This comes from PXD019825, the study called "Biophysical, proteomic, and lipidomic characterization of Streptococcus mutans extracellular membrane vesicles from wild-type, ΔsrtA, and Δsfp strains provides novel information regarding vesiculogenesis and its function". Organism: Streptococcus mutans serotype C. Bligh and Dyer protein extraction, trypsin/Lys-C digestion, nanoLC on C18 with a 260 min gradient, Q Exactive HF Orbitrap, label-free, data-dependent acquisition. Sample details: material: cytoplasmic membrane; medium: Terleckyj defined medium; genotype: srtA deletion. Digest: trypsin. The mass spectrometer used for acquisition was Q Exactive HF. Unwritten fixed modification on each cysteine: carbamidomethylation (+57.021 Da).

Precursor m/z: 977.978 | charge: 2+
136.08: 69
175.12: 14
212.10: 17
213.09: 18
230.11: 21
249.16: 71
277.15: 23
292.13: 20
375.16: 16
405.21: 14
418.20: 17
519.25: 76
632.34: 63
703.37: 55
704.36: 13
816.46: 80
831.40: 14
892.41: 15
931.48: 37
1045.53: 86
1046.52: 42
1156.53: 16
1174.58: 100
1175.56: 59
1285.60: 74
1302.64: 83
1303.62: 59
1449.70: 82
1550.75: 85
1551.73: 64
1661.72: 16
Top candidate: LYQTFQENDLALTNER (high, 99%)
Calculated mass: 1953.9432 Da
Protein: NAD(P)H-dependent oxidoreductase (IGS65_000725, A0AAX1K3V7)
Residues: 120-135
Stretches of unproven order: L1-Y2, N14-E15
Fragment matches:
136.08 → immonium Y
175.12 → y1
212.10 → int. QT-H2O
230.11 → int. QT
249.16 → a2
277.15 → b2
292.13 → int. YQ
405.21 → b3
418.20 → y3
519.25 → y4
632.34 → y5
703.37 → y6
816.46 → y7
831.40 → y14-NH3++
892.41 → b7-H2O
931.48 → y8
1045.53 → y9
1174.58 → y10
1285.60 → y11-NH3
1302.64 → y11
1449.70 → y12
1550.75 → y13